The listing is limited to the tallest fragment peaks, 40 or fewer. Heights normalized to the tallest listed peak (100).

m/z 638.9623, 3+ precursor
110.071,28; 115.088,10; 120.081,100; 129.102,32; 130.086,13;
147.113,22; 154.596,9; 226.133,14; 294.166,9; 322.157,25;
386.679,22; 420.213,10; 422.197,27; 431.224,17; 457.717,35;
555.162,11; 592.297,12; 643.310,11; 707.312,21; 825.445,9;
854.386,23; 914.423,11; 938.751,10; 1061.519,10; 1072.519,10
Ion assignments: 147.113 is y1 +K | 420.213 is y4 +S[Formyl]TG | 592.297 is y6 +TA | 707.312 is y7 +D | 854.386 is y8 +F | 294.166 is b2 +HR | 431.224 is b3 +H | 643.310 is b5 +PD | 322.157 is b5(2+) | 386.679 is b6(2+) +E | 422.197 is b7(2+) +A | 914.423 is b8 +A | 457.717 is b8(2+) | 129.102 is y1-18 | 130.086 is y1-17 | 110.071 is immonium H | 120.081 is immonium F
Plausible peptides: {"HRHPDEAAFFDTAS[Formyl]TGK": 0.50, "HRHPDEAAFFDTAST[Formyl]GK": 0.30, "HRHPDEAAFFDT[Formyl]ASTGK": 0.05}
The site of the modification is ambiguous.
Protein's organism: Homo sapiens
Observed mass: 1913.865 Da

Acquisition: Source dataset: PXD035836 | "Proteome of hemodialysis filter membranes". The biological source of the sample is Homo sapiens. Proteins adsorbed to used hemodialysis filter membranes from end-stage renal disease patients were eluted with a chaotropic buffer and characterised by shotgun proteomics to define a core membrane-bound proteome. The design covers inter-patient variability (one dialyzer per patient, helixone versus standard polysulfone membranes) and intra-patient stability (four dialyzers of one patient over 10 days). Experimental condition: material: hemodialysis membrane eluate; clinical group: end stage renal disease; treatment: hemodialysis; extract: chaotropic buffer elution; time: day 9; method: Orbitrap Exploris 480 with FAIMS. Proteins were cut into peptides with trypsin. Fragmented using HCD.